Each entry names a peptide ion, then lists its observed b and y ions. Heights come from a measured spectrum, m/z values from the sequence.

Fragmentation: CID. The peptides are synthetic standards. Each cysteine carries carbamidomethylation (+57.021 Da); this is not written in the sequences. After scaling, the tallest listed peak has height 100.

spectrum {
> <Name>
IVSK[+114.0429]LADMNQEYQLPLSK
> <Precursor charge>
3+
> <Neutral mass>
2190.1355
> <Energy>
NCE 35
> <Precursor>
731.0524
          m/z    Height [%]    annotation
-----------------------------------------
      213.160             4            b2
      234.145             5            y2
      300.192             4            b3
      343.216             2          y6++
      347.229             2            y3
      421.243             1          b7++
      424.747            12          y7++
      444.282           100            y4
      486.763             2          b8++
      489.269             4          y8++
      542.330            10            b4
      543.784             5          b9++
      553.298            11          y9++
      557.366            41            y5
      607.814            25         b10++
      610.320            18         y10++
      655.414            29            b5
      672.335            33         b11++
      675.840            12         y11++
      685.424            40            y6
      753.867             9         b12++
      768.872            24         y13++
      817.896            25         b13++
      825.414            17         y14++
      841.478            10            b7
      848.488            61            y7
      874.438            69         b14++
      922.964             2         b15++
      946.483             6         y15++
      972.518            16            b8
      977.530            26            y8
      979.506            10         b16++
      989.999            98         y16++
     1023.022             9         b17++
     1039.533            11         y17++
     1086.561             7            b9
     1105.589             5            y9
     1214.620             3           b10
     1219.632             3           y10
     1343.662             4           b11
     1350.672             1           y11
}

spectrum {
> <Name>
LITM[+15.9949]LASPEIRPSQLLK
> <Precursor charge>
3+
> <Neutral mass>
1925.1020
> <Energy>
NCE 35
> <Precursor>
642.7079
          m/z    Height [%]    annotation
-----------------------------------------
      227.175             5            b2
      328.223             3            b3
      373.281             2            y3
      475.258             5            b4
      477.808            19          y8++
      542.330             8          y9++
      588.372            11            y5
      590.856            24         y10++
      621.350            10         b11++
      634.372            46         y11++
      659.380             5            b6
      669.891            38         y12++
      685.424            35            y6
      726.433            41         y13++
      746.412             3            b7
      777.421            10         b14++
      799.950            24         y14++
      833.963             3         b15++
      841.525            10            y7
      850.474           100         y15++
      890.505             2         b16++
      954.609             3            y8
      972.507             2            b9
}

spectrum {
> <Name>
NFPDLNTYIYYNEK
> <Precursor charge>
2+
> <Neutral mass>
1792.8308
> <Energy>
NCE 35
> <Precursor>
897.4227
          m/z    Height [%]    annotation
-----------------------------------------
      390.198             2            y3
      553.262             4            y4
      587.282             2            b5
      701.325             1            b6
      716.325            13            y5
      766.867           100         y12++
      829.409             5            y6
      840.401             5         y13++
      965.436             1            b8
      992.472             5            y7
     1078.520             3            b9
     1093.520             4            y8
     1207.563             7            y9
     1241.584             2           b10
     1320.647             2           y10
     1404.647             1           b11
     1435.674             1           y11
     1532.727            17           y12
}

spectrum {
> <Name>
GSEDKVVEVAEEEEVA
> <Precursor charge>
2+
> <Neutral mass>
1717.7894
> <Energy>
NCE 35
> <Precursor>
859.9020
          m/z    Height [%]    annotation
-----------------------------------------
      318.166             1            y3
      389.130             2            b4
      422.706             1          b8++
      447.209             3            y4
      517.225            10            b5
      572.280             2         b11++
      576.251             4            y5
      616.294            33            b6
      636.801             2         b12++
      665.840             4         y12++
      701.323            16         b13++
      705.294            13            y6
      715.362            46            b7
      723.354             5         y13++
      765.844           100         b14++
      776.331            25            y7
      787.875             5         y14++
      815.378            99         b15++
      831.391             2         y15++
      844.405            18            b8
      875.399             8            y8
      943.473            80            b9
     1004.442            22            y9
     1014.510            49           b10
     1103.510             5           y10
     1143.553            18           b11
     1202.579             2           y11
     1272.595            11           b12
     1330.674             2           y12
     1401.638            11           b13
     1530.681            10           b14
}

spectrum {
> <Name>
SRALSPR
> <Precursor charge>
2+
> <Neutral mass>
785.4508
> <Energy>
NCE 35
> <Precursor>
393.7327
          m/z    Height [%]    annotation
-----------------------------------------
      175.119            18            y1
      236.648             2          y4++
      244.140            24            b2
      272.172            19            y2
      306.677             4          b6++
      315.178            11            b3
      350.217            10          y6++
      359.204            27            y3
      428.262            15            b4
      472.288            30            y4
      515.294            56            b5
      543.325           100            y5
      612.346             8            b6
}

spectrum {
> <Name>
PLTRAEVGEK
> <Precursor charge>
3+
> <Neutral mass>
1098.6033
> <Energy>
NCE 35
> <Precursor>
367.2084
          m/z    Height [%]    annotation
-----------------------------------------
      147.113             7            y1
      211.144             7            b2
      216.626             1          y4++
      234.650             1          b4++
      333.177             3            y3
      334.690             7          b6++
      384.224             4          b7++
      412.735             3          b8++
      432.245             7            y4
      445.241           100          y8++
      468.293             4            b4
      477.256            15          b9++
      501.783            87          y9++
      668.373             3            b6
      767.441             2            b7
      824.462             3            b8
}

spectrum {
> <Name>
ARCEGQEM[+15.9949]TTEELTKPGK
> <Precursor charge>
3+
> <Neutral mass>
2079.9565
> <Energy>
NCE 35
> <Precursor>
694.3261
          m/z    Height [%]    annotation
-----------------------------------------
      301.187           100            y3
      388.176             7            b3
      429.282            40            y4
      489.692            13          b8++
      501.777            13          y9++
      517.219            33            b4
      530.330            80            y5
      540.216            20          b9++
      552.301            13         y10++
      574.240            20            b5
      590.740             7         b10++
      625.818            20         y11++
      643.414            67            y6
      655.261            33         b11++
      702.299            53            b6
      719.782            20         b12++
      754.369            20         y13++
      772.456            73            y7
      776.324            33         b13++
      782.880            20         y14++
      826.848            53         b14++
      831.341            60            b7
      890.896            27         b15++
      901.499            73            y8
      927.416            13         y16++
      939.422             7         b16++
      978.377            33            b8
     1002.547            40            y9
     1079.424            20            b9
     1103.594            20           y10
     1180.472            13           b10
     1551.641             7           b13
}

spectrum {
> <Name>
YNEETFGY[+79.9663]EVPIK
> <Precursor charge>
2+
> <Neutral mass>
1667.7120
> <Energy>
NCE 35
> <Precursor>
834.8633
          m/z    Height [%]    annotation
-----------------------------------------
      260.197             2            y2
      278.114            14            b2
      357.250           100            y3
      407.156            14            b3
      443.210             1          y7++
      456.318            23            y4
      516.744             2          y8++
      536.199            17            b4
      567.268             4          y9++
      585.361            15            y5
      631.789             3         y10++
      637.246            19            b5
      696.310            19         y11++
      753.332            13         y12++
      784.315            24            b6
      828.390            10            y6
      841.336             2            b7
      885.412            99            y7
     1032.480            73            y8
     1084.366            10            b8
     1133.528            73            y9
     1213.409            14            b9
     1262.570            25           y10
     1312.477            90           b10
     1391.613            18           y11
     1409.530             1           b11
     1505.656             5           y12
     1522.614            10           b12
}

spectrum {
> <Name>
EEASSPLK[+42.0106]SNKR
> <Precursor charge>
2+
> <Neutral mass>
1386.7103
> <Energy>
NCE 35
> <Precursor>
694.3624
          m/z    Height [%]    annotation
-----------------------------------------
      259.092             2            b2
      303.214             3            y2
      330.130             3            b3
      417.257             8            y3
      442.722            23          b8++
      486.238            22          b9++
      504.289            43            y4
      529.801            24          y9++
      565.320            75         y10++
      601.246            14            b6
      607.307             2         b11++
      629.841            23         y11++
      674.394            17            y5
      714.330             2            b7
      787.478             8            y6
      884.531           100            y7
      971.563            27            y8
     1058.595            17            y9
     1085.511             2           b10
     1129.632            10           y10
     1213.606             5           b11
     1258.675             1           y11
}

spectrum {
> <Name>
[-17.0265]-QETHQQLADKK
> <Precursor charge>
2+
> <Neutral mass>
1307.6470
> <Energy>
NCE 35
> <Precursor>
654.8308
          m/z    Height [%]    annotation
-----------------------------------------
      241.082             1            b2
      275.208            35            y2
      390.235             7            y3
      460.217             2          b8++
      461.272            10            y4
      479.188            11            b4
      484.270            12          y8++
      517.731             1          b9++
      534.793            14          y9++
      574.356            13            y5
      581.778             5         b10++
      599.315             2         y10++
      607.247            20            b5
      702.414            13            y6
      735.306            17            b6
      830.473            15            y7
      848.390            23            b7
      919.427            17            b8
      967.532             1            y8
     1034.454           100            b9
     1162.549            19           b10
}

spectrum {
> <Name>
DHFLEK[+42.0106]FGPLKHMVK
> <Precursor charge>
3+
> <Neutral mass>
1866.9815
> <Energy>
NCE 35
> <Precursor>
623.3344
          m/z    Height [%]    annotation
-----------------------------------------
      246.181             2            y2
      253.093            22            b2
      257.644             2          y4++
      377.222             2            y3
      400.162            12            b3
      406.701             2          b6++
      426.760             5          y7++
      455.271             6          y8++
      480.235             1          b7++
      508.745             3          b8++
      513.246             3            b4
      514.281             7            y4
      528.805             4          y9++
      557.272             2          b9++
      613.858            22         y10++
      642.376             6            y5
      678.379            12         y11++
      734.921            42         y12++
      746.391             3         b12++
      755.460             2            y6
      808.455           100         y13++
      811.911             6         b13++
      812.394            14            b6
      852.512            14            y7
      861.445            36         b14++
      909.534             5            y8
      959.462             3            b7
     1016.484             3            b8
     1056.602             1            y9
     1226.708             1           y10
}

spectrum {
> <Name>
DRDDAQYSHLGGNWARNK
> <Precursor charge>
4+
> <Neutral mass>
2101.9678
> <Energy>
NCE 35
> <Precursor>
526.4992
          m/z    Height [%]    annotation
-----------------------------------------
      225.463             4         y5+++
      244.651             4          y4++
      251.598             7          b4++
      261.156             1            y2
      272.135             4            b2
      287.117             4          b5++
      337.690            12          y5++
      339.186             1         y9+++
      351.146             4          b6++
      363.485             3         b9+++
      384.872            28        y10+++
      387.162             9            b3
      394.712             9          y6++
      401.179             3        b10+++
      413.883            18        y11+++
      417.257            16            y3
      420.186             7        b11+++
      423.222             6          y7++
      432.678             7          b7++
      439.194             4        b12+++
      451.733            58          y8++
      468.237            30        y12+++
      476.194            10          b8++
      477.208             9        b13+++
      488.294            48            y4
      502.189            49            b4
      508.275            93          y9++
      510.924            27        y13+++
      534.603            13        y14+++
      539.234             3        b14+++
      544.723            27          b9++
      562.913             6        b15+++
      573.226            33            b5
      576.805            43         y10++
      601.265            28         b10++
      611.287            19        y16+++
      614.947            25        b16+++
      620.321            73         y11++
      629.776            16         b11++
      652.961            43        b17+++
      658.287            16         b12++
      663.321             7        y17+++
      674.373            18            y5
      701.285           100            b6
      715.308            61         b13++
      765.882             4         y13++
      788.416             7            y6
      801.400             3         y14++
      808.348             9         b14++
      845.438             1            y7
      864.348            12            b7
      902.459            10            y8
      916.427             1         y16++
      951.380            10            b8
     1015.543             3            y9
     1088.439             3            b9
}